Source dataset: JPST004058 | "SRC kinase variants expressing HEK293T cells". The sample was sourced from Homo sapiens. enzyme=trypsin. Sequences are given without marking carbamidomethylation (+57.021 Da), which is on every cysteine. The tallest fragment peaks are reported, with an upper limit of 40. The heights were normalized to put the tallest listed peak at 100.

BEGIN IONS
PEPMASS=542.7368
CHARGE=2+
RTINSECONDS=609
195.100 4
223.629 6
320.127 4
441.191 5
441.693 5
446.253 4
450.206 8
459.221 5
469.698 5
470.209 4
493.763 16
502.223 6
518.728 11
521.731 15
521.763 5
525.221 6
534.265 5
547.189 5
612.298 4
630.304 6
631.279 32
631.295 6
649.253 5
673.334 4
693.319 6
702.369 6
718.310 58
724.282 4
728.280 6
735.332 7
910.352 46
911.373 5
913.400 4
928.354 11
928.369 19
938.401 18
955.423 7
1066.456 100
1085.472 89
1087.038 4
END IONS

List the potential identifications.
- (ac)-SGYSSDRDR	99%

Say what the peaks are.
446.253 → y3
735.332 → y6
955.423 → y8
910.352 → b8
630.304 → y5-H2O
631.279 → y5-NH3
718.310 → y6-NH3
441.191 → y7-NH3++
938.401 → y8-NH3
469.698 → y8-NH3++

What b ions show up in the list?
b8.